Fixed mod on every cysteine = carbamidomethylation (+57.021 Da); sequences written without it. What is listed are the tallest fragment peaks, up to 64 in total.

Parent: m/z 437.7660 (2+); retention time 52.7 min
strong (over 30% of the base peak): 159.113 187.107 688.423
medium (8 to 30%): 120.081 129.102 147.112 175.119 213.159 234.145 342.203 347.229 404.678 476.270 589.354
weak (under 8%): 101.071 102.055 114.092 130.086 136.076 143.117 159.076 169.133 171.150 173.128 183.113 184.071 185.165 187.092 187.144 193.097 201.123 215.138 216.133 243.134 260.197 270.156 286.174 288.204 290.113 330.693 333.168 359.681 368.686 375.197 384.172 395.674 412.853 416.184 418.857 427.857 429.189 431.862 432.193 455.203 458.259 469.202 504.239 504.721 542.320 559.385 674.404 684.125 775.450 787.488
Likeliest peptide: SVVLELSK, 99%
Mods: none
Error: +0.4 ppm
Bonds covered: 7 of 7
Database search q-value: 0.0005
Protein's organism: Marchantia polymorpha
Neutral mass: 873.517 Da
Stretches of unproven order: none
Explained peaks: 102.055 is immonium E, 129.102 is y1-H2O, 130.086 is y1-NH3, 147.112 is y1, 159.113 is a2, 173.128 is internal LS-CO, 183.113 is internal LS-H2O, 185.165 is internal VL-CO, 187.107 is b2, 201.123 is internal LS, 213.159 is internal VL, 215.138 is internal LE-CO, 216.133 is y2-H2O, 234.145 is y2, 243.134 is internal LE, 286.174 is b3, 342.203 is internal VLE, 347.229 is y3, 458.259 is y4-H2O, 476.270 is y4, 589.354 is y5, 688.423 is y6, 787.488 is y7

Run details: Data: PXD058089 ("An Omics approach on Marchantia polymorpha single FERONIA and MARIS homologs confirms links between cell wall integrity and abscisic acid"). Organism: Marchantia polymorpha. Recorded for this sample: run type: fraction series; material: thallus with rhizoids; pooled conditions: Tak-1, Tak-2, Mpfer-1, Mpmri-1; extract: strong cation exchange fractionation; fraction: SCX fraction 5. Proteolysis: trypsin. Mass spectrometer Q Exactive Plus, fragmentation HCD.